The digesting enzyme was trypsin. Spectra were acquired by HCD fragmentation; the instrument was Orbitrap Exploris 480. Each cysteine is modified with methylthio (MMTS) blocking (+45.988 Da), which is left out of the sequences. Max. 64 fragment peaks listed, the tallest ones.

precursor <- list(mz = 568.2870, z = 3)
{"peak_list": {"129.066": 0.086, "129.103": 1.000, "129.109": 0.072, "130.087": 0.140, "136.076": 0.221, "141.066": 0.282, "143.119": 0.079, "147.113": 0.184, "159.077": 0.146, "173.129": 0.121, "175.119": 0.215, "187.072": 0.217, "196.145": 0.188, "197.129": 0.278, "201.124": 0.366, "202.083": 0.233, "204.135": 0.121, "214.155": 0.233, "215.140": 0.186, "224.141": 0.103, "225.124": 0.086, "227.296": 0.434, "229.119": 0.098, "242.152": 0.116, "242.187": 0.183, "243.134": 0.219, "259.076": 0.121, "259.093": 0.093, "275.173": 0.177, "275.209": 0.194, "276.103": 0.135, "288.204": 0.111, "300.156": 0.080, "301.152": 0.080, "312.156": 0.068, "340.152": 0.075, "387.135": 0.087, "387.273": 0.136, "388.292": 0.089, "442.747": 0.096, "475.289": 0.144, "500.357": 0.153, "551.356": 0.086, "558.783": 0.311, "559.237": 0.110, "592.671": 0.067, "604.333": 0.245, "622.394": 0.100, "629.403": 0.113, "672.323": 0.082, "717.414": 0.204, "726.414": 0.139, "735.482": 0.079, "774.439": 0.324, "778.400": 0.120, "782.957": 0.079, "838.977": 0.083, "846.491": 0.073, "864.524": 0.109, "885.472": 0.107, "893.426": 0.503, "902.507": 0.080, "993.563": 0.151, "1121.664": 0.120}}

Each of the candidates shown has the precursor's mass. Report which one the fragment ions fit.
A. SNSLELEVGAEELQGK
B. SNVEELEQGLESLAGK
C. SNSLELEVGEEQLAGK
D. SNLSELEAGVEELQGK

Answer: B

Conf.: near certain
Ions assigned: 147.113 is y1 | 204.135 is y2 | 275.173 is y3 | 475.289 is y5 | 604.333 is y6 | 717.414 is y7 | 774.439 is y8 | 202.083 is b2 | 301.152 is b3 | 559.237 is b5 | 672.323 is b6 | 129.103 is y1-H2O | 130.087 is y1-NH3 | 885.472 is y9-NH3 | 442.747 is y9-H2O++ | 242.152 is internal LAG | 300.156 is internal GLE